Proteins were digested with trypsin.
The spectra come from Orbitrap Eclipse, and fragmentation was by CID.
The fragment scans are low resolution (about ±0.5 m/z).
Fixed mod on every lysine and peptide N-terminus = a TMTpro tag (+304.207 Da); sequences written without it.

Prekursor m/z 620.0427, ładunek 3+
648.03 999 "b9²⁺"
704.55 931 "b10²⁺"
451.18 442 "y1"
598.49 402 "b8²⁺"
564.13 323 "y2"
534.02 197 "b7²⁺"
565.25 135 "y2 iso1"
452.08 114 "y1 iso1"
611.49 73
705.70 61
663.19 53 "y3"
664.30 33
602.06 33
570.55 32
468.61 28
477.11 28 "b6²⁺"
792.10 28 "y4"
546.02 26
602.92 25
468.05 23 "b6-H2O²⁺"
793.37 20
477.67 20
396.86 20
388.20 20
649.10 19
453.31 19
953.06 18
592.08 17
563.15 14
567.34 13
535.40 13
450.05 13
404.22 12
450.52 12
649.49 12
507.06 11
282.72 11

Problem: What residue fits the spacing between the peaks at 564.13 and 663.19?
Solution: Taking the difference yields 99.06, in agreement with valine (V), residue mass 99.07.

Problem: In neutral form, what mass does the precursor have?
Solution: 1857.106 Da, i.e. (m/z − 1.00728) × 3.

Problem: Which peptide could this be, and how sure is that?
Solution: VVYESAIEVIK (firm, 99%)

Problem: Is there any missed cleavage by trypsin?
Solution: No missed sites.

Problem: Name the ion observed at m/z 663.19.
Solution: That peak, m/z 663.19, is y3: the last 3 residues (VIK), charge 1+.